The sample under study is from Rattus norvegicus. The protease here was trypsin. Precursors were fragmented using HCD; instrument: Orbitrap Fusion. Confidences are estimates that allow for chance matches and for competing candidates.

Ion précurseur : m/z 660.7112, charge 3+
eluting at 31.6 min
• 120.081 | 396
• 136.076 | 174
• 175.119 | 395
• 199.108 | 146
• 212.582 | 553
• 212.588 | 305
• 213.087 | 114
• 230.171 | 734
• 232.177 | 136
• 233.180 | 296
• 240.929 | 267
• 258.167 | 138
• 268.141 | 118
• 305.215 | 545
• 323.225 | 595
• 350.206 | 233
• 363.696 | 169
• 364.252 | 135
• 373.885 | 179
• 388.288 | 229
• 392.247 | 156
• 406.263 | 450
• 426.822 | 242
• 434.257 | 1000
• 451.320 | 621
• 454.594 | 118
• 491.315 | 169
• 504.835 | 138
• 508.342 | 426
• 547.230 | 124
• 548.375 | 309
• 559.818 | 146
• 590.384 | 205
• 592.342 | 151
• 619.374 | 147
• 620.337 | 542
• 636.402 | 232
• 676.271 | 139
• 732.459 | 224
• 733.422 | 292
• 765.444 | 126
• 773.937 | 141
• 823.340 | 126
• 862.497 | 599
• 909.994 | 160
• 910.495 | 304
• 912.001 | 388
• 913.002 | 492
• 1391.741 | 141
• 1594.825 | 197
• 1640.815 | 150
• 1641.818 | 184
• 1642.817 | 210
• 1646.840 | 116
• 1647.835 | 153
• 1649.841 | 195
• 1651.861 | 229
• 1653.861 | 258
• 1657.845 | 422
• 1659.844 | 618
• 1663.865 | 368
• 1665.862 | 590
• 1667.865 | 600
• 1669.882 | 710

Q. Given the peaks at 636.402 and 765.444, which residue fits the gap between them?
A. Delta = 129.042; match: glutamate (E) (residue mass 129.043).

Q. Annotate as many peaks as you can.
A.
- y1 +K[TMTpro], 451.320
- y2 +G, 508.342
- y3 +Q, 636.402
- y4 +E, 765.444
- y5 +P, 862.497
- y10++, 773.937
- b1 +[TMTpro]-E, 434.257
- b2 +W, 620.337
- b3 +L, 733.422
- b6++ +TQR, 559.818
- y2-NH3, 491.315
- y3-NH3, 619.374
- a1, 406.263
- a2, 592.342
- tag ion, 305.215

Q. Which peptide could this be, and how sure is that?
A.
  [TMTpro]-EWLTQRPEQGK[TMTpro], near certain